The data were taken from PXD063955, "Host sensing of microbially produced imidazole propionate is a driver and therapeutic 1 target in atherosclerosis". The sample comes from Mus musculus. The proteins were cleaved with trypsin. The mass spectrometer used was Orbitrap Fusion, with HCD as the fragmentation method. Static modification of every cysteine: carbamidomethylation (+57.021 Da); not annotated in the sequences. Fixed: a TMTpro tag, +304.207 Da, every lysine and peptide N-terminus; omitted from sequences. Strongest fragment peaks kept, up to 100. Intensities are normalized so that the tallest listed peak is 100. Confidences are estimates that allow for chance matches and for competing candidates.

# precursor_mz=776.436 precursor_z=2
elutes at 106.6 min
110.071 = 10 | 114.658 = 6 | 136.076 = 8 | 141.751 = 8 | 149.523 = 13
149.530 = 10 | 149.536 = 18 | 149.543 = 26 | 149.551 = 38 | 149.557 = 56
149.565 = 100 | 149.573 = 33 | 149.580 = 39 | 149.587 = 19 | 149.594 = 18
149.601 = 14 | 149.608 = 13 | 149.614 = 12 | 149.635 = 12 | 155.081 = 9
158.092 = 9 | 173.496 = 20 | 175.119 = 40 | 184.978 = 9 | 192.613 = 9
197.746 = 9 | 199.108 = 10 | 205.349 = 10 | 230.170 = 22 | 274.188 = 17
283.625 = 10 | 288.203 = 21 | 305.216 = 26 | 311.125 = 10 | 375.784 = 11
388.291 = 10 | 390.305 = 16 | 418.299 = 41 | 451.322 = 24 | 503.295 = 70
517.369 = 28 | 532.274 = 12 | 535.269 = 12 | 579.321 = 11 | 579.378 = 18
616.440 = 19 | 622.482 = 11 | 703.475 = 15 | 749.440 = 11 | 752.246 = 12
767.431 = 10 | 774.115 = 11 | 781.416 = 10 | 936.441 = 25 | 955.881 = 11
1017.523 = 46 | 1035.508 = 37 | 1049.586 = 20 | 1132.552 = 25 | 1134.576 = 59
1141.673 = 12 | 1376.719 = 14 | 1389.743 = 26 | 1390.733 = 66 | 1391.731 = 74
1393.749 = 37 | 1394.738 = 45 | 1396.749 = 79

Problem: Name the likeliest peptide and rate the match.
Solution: LVVSGSSDNTIR
Confidence: very strong

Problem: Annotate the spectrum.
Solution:
175.119  y1
288.203  y2
503.295  y4
936.441  y9
1035.508  y10
1134.576  y11
418.299  b1
517.369  b2
616.440  b3
703.475  b4
1049.586  b8
158.092  y1-NH3
390.305  a1
767.431  prec-H2O 2+
305.216  intact tag